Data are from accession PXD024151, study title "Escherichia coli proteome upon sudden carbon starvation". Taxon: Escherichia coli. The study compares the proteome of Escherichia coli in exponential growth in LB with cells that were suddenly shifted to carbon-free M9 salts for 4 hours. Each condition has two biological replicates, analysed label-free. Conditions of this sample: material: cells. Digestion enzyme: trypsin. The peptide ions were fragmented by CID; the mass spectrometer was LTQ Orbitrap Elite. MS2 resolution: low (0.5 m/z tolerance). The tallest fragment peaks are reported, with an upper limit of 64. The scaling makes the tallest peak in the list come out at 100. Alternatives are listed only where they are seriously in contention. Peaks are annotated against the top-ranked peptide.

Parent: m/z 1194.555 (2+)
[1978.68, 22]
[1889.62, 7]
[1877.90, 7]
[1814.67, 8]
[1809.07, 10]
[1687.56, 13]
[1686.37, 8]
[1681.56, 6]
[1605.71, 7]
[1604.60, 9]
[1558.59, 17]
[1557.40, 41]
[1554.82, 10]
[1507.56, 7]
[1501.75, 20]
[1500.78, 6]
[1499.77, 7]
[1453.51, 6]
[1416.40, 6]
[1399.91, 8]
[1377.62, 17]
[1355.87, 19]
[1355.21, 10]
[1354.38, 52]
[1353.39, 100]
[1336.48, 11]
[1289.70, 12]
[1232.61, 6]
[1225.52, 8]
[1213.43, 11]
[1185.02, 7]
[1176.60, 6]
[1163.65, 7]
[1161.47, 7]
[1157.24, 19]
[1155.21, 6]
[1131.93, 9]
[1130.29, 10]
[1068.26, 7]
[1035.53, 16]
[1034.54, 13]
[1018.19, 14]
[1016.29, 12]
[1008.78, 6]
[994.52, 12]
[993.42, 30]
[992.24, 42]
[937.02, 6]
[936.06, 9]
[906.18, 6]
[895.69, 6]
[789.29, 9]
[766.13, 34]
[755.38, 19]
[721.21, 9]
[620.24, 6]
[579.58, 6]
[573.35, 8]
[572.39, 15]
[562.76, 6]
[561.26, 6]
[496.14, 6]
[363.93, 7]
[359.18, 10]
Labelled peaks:
- 561.26: y5-H2O
- 992.24: y10
- 993.42: y10 isotope
- 1016.29: b9-H2O
- 1034.54: b9
- 1155.21: y11
- 1185.02: precursor-H2O²⁺
- 1232.61: b11
- 1336.48: y13-NH3
- 1353.39: y13
- 1354.38: y13 isotope
- 1377.62: b12-H2O
- 1557.40: y15
- 1558.59: y15 isotope
- 1604.60: b15-H2O
- 1686.37: y16
- 1814.67: y17
Leading candidate: TLC[Carbamidomethyl]VVQEGFPTYGGLEGGAM[Oxidation]ER selected as M+1 - 15%; or TLC[Carbamidomethyl]VVQEGFPTYGGLEGGAM[Oxidation]ER[Deamidated] - 10%
Deamidation and a 13C precursor both add about 1 Da.
Measured neutral mass: 2387.095 Da (M+1 peak)